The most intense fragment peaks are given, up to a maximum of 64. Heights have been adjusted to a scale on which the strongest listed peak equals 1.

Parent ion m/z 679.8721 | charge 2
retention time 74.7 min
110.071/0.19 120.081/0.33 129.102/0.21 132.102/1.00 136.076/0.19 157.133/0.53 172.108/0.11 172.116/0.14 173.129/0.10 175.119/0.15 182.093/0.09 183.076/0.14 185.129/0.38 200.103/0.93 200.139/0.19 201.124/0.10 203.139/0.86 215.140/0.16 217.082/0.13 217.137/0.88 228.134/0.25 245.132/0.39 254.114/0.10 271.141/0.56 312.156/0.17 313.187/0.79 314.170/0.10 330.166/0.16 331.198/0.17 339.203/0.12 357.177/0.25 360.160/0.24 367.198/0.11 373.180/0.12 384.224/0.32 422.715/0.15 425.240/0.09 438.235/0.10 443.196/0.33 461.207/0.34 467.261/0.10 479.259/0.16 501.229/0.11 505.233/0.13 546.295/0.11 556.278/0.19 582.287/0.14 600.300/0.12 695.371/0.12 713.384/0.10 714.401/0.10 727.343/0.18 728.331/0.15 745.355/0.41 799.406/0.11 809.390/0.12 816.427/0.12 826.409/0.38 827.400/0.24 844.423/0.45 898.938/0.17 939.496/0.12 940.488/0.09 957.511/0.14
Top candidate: MLDTINGVLAQAI [0.99]
Formula: C59H103N15O19S; Calculated mass: 1357.7275 Da; Share of listed intensity explained: 69%; Bond coverage: 9 of 12; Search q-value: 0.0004; Observed mass: 1357.730 Da; Peptide ends: one end was not made by the enzyme
Interpreted peaks:
y1	132.102
int. AQ-CO	172.108
y2-H2O	185.129
int. AQ	200.103
int. IN-CO	200.139
y2	203.139
int. TI	215.140
int. DT	217.082
a2	217.137
int. IN	228.134
b2	245.132
int. NGV	271.141
int. LDT-H2O	312.156
y3-H2O	313.187
y3-NH3	314.170
int. LDT	330.166
y3	331.198
b3	360.160
y4-H2O	384.224
b4-H2O	443.196
b4	461.207
b5-H2O	556.278
b7-H2O	727.343
b7-NH3	728.331
b7	745.355
a8	816.427
b8-H2O	826.409
b8-NH3	827.400
b8	844.423
b9-H2O	939.496
b9-NH3	940.488
b9	957.511

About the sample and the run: enzyme=trypsin. Setup: Orbitrap Exploris 480, HCD.